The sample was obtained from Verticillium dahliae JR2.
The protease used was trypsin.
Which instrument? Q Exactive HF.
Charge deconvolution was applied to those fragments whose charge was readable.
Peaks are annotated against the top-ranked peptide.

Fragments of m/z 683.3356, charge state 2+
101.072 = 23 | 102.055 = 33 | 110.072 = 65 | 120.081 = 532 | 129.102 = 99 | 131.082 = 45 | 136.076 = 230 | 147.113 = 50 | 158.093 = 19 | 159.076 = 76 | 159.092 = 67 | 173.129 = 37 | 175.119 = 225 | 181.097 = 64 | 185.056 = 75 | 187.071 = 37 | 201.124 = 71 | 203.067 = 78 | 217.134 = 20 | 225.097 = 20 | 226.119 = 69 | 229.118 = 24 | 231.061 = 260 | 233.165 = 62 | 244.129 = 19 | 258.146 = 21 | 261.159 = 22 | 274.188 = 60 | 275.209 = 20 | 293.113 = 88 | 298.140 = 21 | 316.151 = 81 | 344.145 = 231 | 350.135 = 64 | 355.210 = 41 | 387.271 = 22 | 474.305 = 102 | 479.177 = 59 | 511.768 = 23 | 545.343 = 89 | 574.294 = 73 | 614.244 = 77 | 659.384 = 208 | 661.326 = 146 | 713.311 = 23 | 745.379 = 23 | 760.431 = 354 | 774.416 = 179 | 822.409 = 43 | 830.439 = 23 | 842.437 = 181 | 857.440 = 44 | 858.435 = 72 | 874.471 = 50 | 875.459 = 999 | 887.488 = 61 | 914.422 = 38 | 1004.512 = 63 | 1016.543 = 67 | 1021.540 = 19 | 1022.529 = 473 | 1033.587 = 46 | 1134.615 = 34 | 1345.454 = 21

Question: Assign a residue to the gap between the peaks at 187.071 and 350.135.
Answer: Difference 163.064, in line with tyrosine (Y) (residue mass 163.063).

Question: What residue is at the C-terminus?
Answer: R (arginine).

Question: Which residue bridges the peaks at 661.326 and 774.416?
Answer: A gap of 113.090 fits leucine or isoleucine (L/I), residue mass 113.084.

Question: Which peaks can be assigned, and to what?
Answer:
- imm E, 102.055
- imm Y, 136.076
- y(1)-NH3, 158.093
- a(2), 159.076
- y(1), 175.119
- b(2), 187.071
- b(3), 350.135
- b(4), 479.177
- y(5), 574.294
- y(6), 661.326
- y(7), 774.416
- y(8), 887.488
- y(9), 1016.543

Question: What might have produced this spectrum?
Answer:
  DAYEIISGNLDR (99%)

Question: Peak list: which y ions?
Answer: y1, y5, y6, y7, y8 and y9.